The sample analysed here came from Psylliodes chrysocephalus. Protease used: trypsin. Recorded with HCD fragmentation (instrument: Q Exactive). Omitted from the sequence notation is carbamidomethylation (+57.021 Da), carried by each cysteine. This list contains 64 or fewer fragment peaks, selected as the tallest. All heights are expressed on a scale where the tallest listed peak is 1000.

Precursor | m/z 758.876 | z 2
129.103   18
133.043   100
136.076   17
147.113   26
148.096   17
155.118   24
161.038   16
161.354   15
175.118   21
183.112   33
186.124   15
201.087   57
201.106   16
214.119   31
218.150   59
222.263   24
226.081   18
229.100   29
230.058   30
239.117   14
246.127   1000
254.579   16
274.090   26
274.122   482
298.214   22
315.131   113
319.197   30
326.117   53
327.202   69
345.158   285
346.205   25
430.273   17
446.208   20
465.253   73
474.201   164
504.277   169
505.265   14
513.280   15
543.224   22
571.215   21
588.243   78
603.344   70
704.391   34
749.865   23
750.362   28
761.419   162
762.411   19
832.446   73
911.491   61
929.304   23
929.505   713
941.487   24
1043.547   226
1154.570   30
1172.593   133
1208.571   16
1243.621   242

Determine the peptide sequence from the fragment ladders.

With a charge of 2+, the precursor at m/z 758.876 amounts to 1515.737 Da as a neutral molecule.

y series from the C-terminal end, starting value H2O + H+ (19.018):
y1 147.113: +128.095 = K
y2 218.150: +71.037 = A
y3 346.205: +128.055 = Q
y5 504.277: +158.072 = a gap, perhaps A + S, or G + T
y6 603.344: +99.067 = V
y7 704.391: +101.047 = T
y8 761.419: +57.028 = G
y9 832.446: +71.027 = A
y10 929.505: +97.059 = P
y11 1043.547: +114.042 = N
y12 1172.593: +129.046 = E
y13 1243.621: +71.028 = A
How far from the last y ion to MH+? 273.12 = a gap, perhaps C(+57.02) + L/I, or S + W

b series, reading in from the N-terminus, initial value a proton (1.007):
b2 274.122: +273.115 = a gap, perhaps C(+57.02) + L/I, or S + W
b3 345.158: +71.036 = A
b4 474.201: +129.043 = E
b5 588.243: +114.042 = N

These singly charged ions give only part of the sequence: <gap 273.115>AENPAGTV<gap 158.072>QAK.

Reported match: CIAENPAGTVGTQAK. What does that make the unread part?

- C[Carbamidomethyl]I: calculated 273.115, observed 273.115
- GT: calculated 158.069, observed 158.072
The peptide's calculated mass is 1515.735 Da.

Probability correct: 0.99
Marked peaks:
- y1-18, 129.103
- a1, 133.043
- y1, 147.113
- int(AE), 201.087
- y2, 218.150
- a2, 246.127
- b2, 274.122
- int(AEN), 315.131
- b3, 345.158
- y3, 346.205
- a4, 446.208
- y10^2, 465.253
- b4, 474.201
- y5, 504.277
- y11-18^2, 513.280
- b5-17, 571.215
- b5, 588.243
- y6, 603.344
- y7, 704.391
- prec-18^2, 749.865
- prec-17^2, 750.362
- y8, 761.419
- y9, 832.446
- y10-18, 911.491
- y10, 929.505
- y11, 1043.547
- y12-18, 1154.570
- y12, 1172.593
- y13, 1243.621